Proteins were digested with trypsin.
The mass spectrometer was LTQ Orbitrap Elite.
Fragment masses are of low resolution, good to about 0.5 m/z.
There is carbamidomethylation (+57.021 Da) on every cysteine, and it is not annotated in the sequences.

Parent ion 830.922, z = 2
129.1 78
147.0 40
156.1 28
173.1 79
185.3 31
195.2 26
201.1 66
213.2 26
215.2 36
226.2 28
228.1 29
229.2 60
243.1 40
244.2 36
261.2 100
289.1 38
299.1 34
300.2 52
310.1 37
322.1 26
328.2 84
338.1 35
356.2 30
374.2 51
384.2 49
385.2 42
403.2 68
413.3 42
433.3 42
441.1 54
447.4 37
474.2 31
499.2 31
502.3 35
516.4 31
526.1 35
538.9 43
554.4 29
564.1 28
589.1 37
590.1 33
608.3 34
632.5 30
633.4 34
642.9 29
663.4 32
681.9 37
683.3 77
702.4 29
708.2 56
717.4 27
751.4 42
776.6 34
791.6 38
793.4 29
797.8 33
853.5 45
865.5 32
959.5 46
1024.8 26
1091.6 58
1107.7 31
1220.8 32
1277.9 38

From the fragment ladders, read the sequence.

A precursor at m/z 830.922 with charge 2+ means a neutral mass of 1659.829 Da.

y series | from C-terminus | start H2O + H+ (19.018):
y1 147.0: +128.0 = K/Q
y2 261.2: +114.2 = N
y3 374.2: +113.0 = L/I
y4 502.3: +128.1 = K/Q
y6 702.4: +200.1 = possibly A + E, or L/I + S, or T + V
y7 865.5: +163.1 = Y
y9 1107.7: +242.2 = possibly E + L/I, or K/Q + N
y10 1220.8: +113.1 = L/I
y11 1277.9: +57.1 = G
The whole peptide (MH+) lies 382.9 above the last y ion, matching a stretch of undetermined residues

Start at 1.007 (a proton) and follow the b series from the N-terminus:
b(n) 384.2: +383.2 = a stretch of undetermined residues
b(n) 441.1: +56.9 = G
b(n) 683.3: +242.2 = possibly E + L/I, or K/Q + N
b(n) 959.5: +276.2 = possibly E + F, or E + M(+15.99), or L/I + Y

The complement of y 1107.7 lies 129.2 from b 683.3: E
The complement of y 865.5 lies 113.0 from b 683.3: L/I

Putting the steps together: <383.2>GLELY<200.1>(K/Q)LN(K/Q). This is not a full sequence. Any L could be I.

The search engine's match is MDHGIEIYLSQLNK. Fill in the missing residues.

383.2 Da is MDH, whose residues add up to 383.126.
200.1 Da is LS, whose residues add up to 200.116.
Calculated mass 1659.829 Da; observed 1659.829 Da.

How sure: 0.99
Peak assignments: 129.1 [y1-H2O], 147.0 [y1], 261.2 [y2], 356.2 [a3], 374.2 [y3], 384.2 [b3], 433.3 [y7++], 441.1 [b4], 502.3 [y4], 554.4 [b5 or y9++], 683.3 [b6], 702.4 [y6], 708.2 [y12++], 865.5 [y7], 959.5 [b8], 1107.7 [y9], 1220.8 [y10], 1277.9 [y11]